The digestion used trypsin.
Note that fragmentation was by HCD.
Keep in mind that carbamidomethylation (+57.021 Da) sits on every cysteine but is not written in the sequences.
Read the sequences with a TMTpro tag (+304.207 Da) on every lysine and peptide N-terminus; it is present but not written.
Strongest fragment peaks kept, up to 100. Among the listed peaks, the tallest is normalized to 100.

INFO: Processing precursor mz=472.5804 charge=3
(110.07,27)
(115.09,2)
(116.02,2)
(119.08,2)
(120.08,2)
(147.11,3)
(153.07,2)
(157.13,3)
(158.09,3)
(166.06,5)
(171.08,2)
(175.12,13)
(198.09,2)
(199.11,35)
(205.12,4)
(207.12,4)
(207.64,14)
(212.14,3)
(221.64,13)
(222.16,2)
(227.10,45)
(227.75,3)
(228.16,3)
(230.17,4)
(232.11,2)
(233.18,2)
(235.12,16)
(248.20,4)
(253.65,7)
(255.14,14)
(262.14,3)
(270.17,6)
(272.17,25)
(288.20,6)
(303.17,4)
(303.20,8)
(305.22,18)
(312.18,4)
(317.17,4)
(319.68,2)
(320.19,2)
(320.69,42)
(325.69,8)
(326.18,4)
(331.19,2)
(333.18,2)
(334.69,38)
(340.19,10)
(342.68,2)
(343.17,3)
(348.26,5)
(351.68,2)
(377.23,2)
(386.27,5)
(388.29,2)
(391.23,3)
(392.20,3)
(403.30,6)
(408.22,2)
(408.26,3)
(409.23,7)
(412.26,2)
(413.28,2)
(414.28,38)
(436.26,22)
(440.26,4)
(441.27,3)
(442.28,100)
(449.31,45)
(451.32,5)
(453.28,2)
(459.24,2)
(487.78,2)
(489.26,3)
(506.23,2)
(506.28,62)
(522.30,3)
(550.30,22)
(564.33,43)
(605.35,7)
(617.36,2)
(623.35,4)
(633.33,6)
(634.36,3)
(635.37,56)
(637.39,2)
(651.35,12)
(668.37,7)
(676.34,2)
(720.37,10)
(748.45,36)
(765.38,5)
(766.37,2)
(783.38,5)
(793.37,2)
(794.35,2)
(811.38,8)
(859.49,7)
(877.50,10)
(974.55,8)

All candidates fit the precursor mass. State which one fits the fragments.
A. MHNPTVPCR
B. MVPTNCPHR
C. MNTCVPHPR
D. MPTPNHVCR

The peptide is MNTCVPHPR (C).

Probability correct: 0.99
Ions assigned:
imm. H	110.07
y1-17	158.09
y1	175.12
y3^2+	205.12
y4^2+	253.65
y2-17	255.14
y2	272.17
tag ion	305.22
y3-17	392.20
a1	408.26
y3	409.23
b1	436.26
y4-17	489.26
y4	506.28
a2	522.30
b2	550.30
y5	605.35
a3	623.35
b3-18	633.33
b3	651.35
y6	765.38
a4	783.38
b4-18	793.37
b4-17	794.35
b4	811.38